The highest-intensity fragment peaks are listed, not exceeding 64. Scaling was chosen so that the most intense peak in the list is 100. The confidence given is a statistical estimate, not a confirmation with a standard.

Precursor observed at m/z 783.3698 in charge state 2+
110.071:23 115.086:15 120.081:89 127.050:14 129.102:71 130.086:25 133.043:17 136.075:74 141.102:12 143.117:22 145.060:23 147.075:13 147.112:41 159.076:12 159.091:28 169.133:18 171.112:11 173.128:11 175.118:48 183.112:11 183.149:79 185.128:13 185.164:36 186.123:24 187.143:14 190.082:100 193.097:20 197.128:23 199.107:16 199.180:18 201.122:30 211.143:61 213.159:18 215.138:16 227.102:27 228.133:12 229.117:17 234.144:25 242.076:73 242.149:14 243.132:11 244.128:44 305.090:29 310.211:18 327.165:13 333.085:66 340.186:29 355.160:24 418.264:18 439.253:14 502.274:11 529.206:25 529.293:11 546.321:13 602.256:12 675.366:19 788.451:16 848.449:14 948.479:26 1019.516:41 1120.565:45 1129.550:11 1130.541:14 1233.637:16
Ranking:
1. D(cam)C(cam)LTAC(cam)LEQALSK, 45%
2. (cam)-DC(cam)LTAC(cam)LEQALSK, 45%
The site of the modification is ambiguous.
Source protein: ABC transporter domain-containing protein (PHATRDRAFT_27838, B7G0T6)
Organism: Phaeodactylum tricornutum
Observed mass: 1564.725 Da
Ions assigned, assuming the first:
129.102  y1-H2O
333.085  b2
1120.565  y10
147.112  y1
1019.516  y9
305.090  a2
948.479  y8
529.206  b4-H2O
234.144  y2
130.086  y1-NH3
145.060  a1
675.366  y6
418.264  y4
133.043  imm C(cam)
1233.637  y11
788.451  y7
546.321  y5
529.293  y5-NH3

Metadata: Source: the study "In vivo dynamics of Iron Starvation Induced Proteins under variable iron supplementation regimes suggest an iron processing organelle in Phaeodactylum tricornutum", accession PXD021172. Material from Phaeodactylum tricornutum was analysed. Conditions of this sample: material: cells. Peptides were produced with trypsin as the protease. Analysis was carried out on Q Exactive Plus.